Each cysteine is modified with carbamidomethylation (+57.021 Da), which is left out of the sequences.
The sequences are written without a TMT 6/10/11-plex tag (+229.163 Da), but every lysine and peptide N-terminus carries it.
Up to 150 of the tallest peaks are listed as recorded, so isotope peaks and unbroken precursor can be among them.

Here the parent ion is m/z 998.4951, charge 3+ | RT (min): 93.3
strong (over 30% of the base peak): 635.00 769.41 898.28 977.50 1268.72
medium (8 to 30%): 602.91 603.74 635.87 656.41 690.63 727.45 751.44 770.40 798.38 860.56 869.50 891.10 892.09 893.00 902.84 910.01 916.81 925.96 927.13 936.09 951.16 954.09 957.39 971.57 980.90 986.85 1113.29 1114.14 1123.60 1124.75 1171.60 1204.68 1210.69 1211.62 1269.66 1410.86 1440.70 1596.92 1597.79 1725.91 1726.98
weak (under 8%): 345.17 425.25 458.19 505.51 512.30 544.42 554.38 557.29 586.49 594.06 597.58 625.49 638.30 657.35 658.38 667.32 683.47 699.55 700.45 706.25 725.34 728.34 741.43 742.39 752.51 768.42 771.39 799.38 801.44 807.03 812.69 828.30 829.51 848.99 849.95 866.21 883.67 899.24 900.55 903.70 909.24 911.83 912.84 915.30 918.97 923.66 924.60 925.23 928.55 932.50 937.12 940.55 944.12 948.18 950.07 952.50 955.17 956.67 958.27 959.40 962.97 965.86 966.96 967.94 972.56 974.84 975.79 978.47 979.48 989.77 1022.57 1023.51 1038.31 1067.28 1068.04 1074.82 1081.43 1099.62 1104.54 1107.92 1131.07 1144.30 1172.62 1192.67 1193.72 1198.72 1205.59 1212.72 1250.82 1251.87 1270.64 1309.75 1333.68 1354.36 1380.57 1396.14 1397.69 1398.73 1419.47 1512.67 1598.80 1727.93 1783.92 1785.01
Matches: {"DLPTIPGVTSPSSDEPPM[+15.9949]EASQSHLR": 0.99}
PTMs: oxidation on M18
Chemical formula: C124[13C]4H206N33[15N]O46S
Calculated monoisotopic mass: 2992.4651 Da
Error: -0.5 ppm
Bonds covered: 15 of 25
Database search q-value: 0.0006
Source protein: Eukaryotic translation initiation factor 4E-binding protein 1 (EIF4EBP1, Q13541)
Species: Homo sapiens
Order taken from the database: L2-T4, P6-G7, P11-S13, P17-E19, S21-Q22, H24-R26
What each peak is: 425.25 (y3) | 512.30 (y4) | 727.45 (y6) | 798.38 (y7) | 1171.60 (y10) | 635.00 (y11²⁺) | 1397.69 (y12) | 1512.67 (y13) | 936.09 (y17²⁺) | 986.85 (y18²⁺) | 1113.29 (y21²⁺) | 345.17 (b1) | 656.41 (b4) | 769.41 (b5) | 923.66 (b7) | 1022.57 (b8) | 1123.60 (b9) | 1210.69 (b10) | 1596.92 (b14) | 1725.91 (b15) | 977.50 (y18-H2O²⁺) | 751.44 (b5-H2O) | 1192.67 (b10-H2O) | 1268.72 (y11 or y24²⁺) | 657.35 (b4 13C) | 728.34 (y6 13C) | 752.51 (b5-H2O 13C) | 770.40 (b5 13C) | 799.38 (y7 13C) | 1172.62 (y10 13C) | 1193.72 (b10-H2O 13C) | 1211.62 (b10 13C) | 1597.79 (b14 13C) | 1726.98 (b15 13C)

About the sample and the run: In terms of species, the sample is from Homo sapiens. Conditions of this sample: strain: SH-SY5Y; material: cell lysate; extract: streptavidin enrichment of probe-labelled proteins. The proteins were cleaved with trypsin. Recorded with CID fragmentation (instrument: Orbitrap Fusion Lumos). Fragment m/z values are accurate only to about 0.5.